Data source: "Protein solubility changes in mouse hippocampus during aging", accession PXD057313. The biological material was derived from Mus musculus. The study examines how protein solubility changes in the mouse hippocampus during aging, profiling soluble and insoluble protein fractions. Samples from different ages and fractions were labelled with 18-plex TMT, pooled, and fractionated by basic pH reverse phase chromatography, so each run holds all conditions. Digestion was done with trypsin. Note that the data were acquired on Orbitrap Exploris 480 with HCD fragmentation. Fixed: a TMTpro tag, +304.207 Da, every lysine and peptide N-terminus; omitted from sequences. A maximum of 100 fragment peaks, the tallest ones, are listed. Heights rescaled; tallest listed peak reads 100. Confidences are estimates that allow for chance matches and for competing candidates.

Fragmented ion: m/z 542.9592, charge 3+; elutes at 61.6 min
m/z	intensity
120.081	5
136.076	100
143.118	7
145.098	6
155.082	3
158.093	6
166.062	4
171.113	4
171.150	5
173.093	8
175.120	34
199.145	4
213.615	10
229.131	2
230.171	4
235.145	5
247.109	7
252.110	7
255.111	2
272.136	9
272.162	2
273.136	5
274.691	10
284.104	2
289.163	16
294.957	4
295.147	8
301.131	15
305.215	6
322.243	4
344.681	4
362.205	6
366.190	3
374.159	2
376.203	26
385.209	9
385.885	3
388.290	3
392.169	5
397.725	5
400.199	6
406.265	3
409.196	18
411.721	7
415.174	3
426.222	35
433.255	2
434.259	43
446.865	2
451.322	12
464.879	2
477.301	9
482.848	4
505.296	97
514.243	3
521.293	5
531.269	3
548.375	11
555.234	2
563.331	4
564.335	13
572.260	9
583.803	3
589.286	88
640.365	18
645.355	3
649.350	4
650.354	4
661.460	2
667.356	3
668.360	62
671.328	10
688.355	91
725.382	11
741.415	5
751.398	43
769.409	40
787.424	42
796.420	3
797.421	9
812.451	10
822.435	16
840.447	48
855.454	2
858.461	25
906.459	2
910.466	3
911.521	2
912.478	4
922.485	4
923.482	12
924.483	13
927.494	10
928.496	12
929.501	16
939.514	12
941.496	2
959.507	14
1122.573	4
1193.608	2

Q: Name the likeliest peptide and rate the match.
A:
1. EAYTAVVYHNR [0.99]

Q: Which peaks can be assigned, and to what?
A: 136.076 (Y immonium), 143.118 (internal AV-CO), 145.098 (internal TA-CO), 155.082 (internal TA-H2O), 158.093 (y1-NH3+), 171.113 (internal AV), 171.150 (internal VV-CO), 173.093 (internal TA), 175.120 (y1+), 199.145 (internal VV), 213.615 (y3++), 252.110 (internal HN), 272.136 (y2-NH3+), 272.162 (internal TAV), 273.136 (internal YH-CO), 289.163 (y2+), 295.147 (y4++), 301.131 (internal YH), 305.215 (intact tag), 344.681 (y5++), 400.199 (internal VYH), 406.265 (a1+), 409.196 (y3-NH3+), 415.174 (internal YHN), 426.222 (y3+), 434.259 (b1+), 477.301 (a2+), 505.296 (b2+), 514.243 (internal VYHN), 572.260 (y4-NH3+), 589.286 (y4+), 640.365 (a3+), 650.354 (b3-H2O+), 668.360 (b3+), 671.328 (y5-NH3+), 688.355 (y5+), 741.415 (a4+), 751.398 (b4-H2O+), 769.409 (b4+), 787.424 (y6+), 812.451 (a5+), 822.435 (b5-H2O+), 840.447 (b5+), 858.461 (y7+), 911.521 (a6+), 939.514 (b6+), 941.496 (y8-H2O+), 959.507 (y8+), 1122.573 (y9+), 1193.608 (y10+)

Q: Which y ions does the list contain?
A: y1, y2, y3, y4, y5, y6, y7, y8, y9 and y10.